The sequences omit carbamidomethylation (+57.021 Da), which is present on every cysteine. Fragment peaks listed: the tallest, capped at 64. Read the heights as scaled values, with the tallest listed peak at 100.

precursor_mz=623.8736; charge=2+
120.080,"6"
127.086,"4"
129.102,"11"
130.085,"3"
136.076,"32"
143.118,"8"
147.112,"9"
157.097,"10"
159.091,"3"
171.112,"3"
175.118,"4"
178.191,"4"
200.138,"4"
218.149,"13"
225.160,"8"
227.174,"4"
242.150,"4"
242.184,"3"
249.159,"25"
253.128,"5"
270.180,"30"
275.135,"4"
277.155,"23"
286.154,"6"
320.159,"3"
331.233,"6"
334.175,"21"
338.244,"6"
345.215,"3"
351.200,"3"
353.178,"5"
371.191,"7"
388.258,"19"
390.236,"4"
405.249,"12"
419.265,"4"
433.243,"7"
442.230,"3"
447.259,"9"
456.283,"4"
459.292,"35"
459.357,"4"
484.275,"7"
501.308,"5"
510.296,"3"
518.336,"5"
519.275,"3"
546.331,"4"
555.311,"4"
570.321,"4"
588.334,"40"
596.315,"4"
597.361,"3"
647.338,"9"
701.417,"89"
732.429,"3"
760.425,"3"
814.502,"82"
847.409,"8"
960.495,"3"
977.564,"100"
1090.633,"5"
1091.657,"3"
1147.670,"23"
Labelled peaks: y9 (977.56), y7 (701.42), y8 (814.50), y6 (588.33), y5 (459.29), imm Y (136.08), b3 (270.18), int. IY-CO (249.16), int. IY (277.16), y11 (1147.67), int. GIY (334.18), y4 (388.26), y2 (218.15), a4 (405.25), a2 (129.10), b2 (157.10), int. GIYL (447.26), y1 (147.11), int. GI-CO (143.12), int. LEAG (371.19), b4 (433.24), y6-NH3 2+ (286.15), y3 (331.23), a5 (518.34), int. AGL (242.15), int. IYL (390.24), b5 (546.33), int. LL (227.17), y2-H2O (200.14), y6-H2O (570.32), a3 (242.18), int. GI (171.11), y1-NH3 (130.09)
Assignment: VGIYLLEAGLAK, 0.99
PTMs: none
Molecular formula: C59H99N13O16
Theoretical neutral mass: 1245.7333 Da
Precursor mass error: -0.5 ppm
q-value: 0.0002

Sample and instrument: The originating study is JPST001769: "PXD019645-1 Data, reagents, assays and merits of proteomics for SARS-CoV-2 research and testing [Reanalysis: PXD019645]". Digestion of the proteins employed trypsin. Measurements were performed with Orbitrap Fusion Lumos as the instrument.